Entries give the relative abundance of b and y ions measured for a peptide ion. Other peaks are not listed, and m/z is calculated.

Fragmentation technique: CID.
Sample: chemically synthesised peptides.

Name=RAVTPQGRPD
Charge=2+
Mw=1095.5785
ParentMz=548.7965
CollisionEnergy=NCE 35
|m/z|intensidad|asignación|
|---:|---:|---:|
|228.146|20|b2|
|231.098|190|y2|
|327.214|40|b3|
|335.169|10|y6^2|
|385.693|10|y7^2|
|387.199|10|y3|
|428.262|160|b4|
|433.751|1000|b8^2|
|435.227|10|y8^2|
|444.220|30|y4|
|482.278|160|b9^2|
|653.373|140|b6|
|669.331|150|y6|
|710.394|90|b7|
|770.379|70|y7|
|869.448|80|y8|
|940.485|150|y9|

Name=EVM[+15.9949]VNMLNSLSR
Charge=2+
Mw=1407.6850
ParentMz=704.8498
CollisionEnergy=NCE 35
|m/z|intensidad|asignación|
|---:|---:|---:|
|229.118|30|b2|
|262.151|333|y2|
|345.201|20|y6^2|
|375.235|172|y3|
|376.154|151|b3|
|462.267|475|y4|
|475.222|111|b4|
|576.310|950|y5|
|589.265|101|b5|
|590.794|798|y10^2|
|640.328|232|y11^2|
|689.394|858|y6|
|720.305|162|b6|
|820.435|485|y7|
|833.390|192|b7|
|934.477|1000|y8|
|947.432|131|b8|
|1033.546|384|y9|
|1034.464|192|b9|
|1147.549|141|b10|
|1180.581|81|y10|
|1234.581|121|b11|
|1279.650|30|y11|

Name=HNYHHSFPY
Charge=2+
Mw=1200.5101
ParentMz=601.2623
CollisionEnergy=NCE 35
|m/z|intensidad|asignación|
|---:|---:|---:|
|252.109|60|b2|
|279.134|1000|y2|
|345.149|30|b5^2|
|388.665|20|b6^2|
|415.172|30|b3|
|426.202|200|y3|
|462.199|130|b7^2|
|510.725|300|b8^2|
|513.234|10|y4|
|532.733|80|y8^2|
|552.231|130|b4|
|650.293|100|y5|
|689.290|160|b5|
|776.322|170|b6|
|787.352|50|y6|
|923.391|970|b7|
|950.416|70|y7|
|1064.458|60|y8|

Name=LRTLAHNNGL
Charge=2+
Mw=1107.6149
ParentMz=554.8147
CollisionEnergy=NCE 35
|m/z|intensidad|asignación|
|---:|---:|---:|
|189.123|20|y2|
|270.192|50|b2|
|303.166|40|y3|
|313.156|20|y6^2|
|346.714|120|b6^2|
|371.240|40|b3|
|403.735|380|b7^2|
|417.209|120|y4|
|460.757|650|b8^2|
|484.324|230|b4|
|489.267|1000|b9^2|
|498.273|200|y9^2|
|625.305|110|y6|
|692.420|560|b6|
|738.389|20|y7|
|806.463|130|b7|
|839.437|100|y8|
|977.528|20|b9|

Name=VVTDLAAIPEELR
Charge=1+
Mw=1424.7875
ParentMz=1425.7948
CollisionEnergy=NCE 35
|m/z|intensidad|asignación|
|---:|---:|---:|
|417.246|10|y3|
|643.341|90|y5|
|670.377|30|b7|
|756.425|30|y6|
|783.461|10|b8|
|827.462|30|y7|
|898.499|40|y8|
|1011.583|1000|y9|
|1126.610|40|y10|
|1227.658|10|y11|